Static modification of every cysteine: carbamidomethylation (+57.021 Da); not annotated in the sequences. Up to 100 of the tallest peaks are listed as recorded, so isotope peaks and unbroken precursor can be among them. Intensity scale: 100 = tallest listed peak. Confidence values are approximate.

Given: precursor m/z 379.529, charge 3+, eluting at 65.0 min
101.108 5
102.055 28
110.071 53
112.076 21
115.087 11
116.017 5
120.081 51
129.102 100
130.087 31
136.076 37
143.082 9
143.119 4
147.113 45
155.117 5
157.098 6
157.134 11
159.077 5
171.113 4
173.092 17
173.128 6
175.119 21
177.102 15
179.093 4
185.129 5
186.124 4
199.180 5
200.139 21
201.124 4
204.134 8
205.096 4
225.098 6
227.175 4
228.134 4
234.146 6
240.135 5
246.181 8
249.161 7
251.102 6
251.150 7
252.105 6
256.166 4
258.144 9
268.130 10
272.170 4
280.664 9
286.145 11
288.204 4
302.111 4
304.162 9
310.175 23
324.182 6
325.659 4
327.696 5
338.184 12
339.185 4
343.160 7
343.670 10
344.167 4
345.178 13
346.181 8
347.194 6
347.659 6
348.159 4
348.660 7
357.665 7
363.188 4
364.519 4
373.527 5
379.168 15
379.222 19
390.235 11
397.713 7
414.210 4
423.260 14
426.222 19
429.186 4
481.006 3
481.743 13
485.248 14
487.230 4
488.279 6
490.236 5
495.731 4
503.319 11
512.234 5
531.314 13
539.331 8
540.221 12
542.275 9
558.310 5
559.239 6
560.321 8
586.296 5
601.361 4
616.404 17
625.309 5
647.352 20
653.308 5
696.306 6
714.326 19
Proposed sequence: [Formyl]-KEGFSHLYK
Confidence: favoured, 80%
Other contenders: K[Formyl]EGFSHLYK (outside chance, 5%); none of these (outside chance, 15%)
Protein match: Mitochondrial 2-oxodicarboxylate carrier 1 (ODC1, Q03028)
Residues: 74-82
Measured neutral mass: 1135.565 Da
Peak labels (best match):
m/z 147.11: y1
m/z 310.18: y2
m/z 423.26: y3
m/z 560.32: y4
m/z 280.66: y4++
m/z 647.35: y5
m/z 324.18: y5++
m/z 397.71: y6++
m/z 426.22: y7++
m/z 157.10: b1
m/z 286.15: b2
m/z 343.16: b3
m/z 490.24: b4
m/z 714.33: b6
m/z 357.67: b6++
m/z 414.21: b7++
m/z 495.73: b8++
m/z 130.09: y1-NH3
m/z 481.74: y8-H2O++
m/z 268.13: b2-H2O
m/z 696.31: b6-H2O
m/z 348.66: b6-H2O++
m/z 487.23: b8-NH3++
m/z 129.10: a1
m/z 258.14: a2
m/z 373.53: prec-H2O+++
m/z 177.10: internal GF-CO
m/z 205.10: internal GF
m/z 225.10: internal SH
m/z 251.15: internal HL
m/z 338.18: internal SHL
m/z 429.19: internal GFSH
m/z 101.11: imm. K
m/z 102.06: imm. E
m/z 110.07: imm. H
m/z 120.08: imm. F
m/z 136.08: imm. Y
m/z 339.19: internal SHL 13C
m/z 344.17: b3 13C

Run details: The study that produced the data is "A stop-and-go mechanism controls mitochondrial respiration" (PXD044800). The biological material was derived from Saccharomyces cerevisiae. Sample conditions: material: mitochondria. Enzyme: trypsin. Recorded on Orbitrap Exploris 480.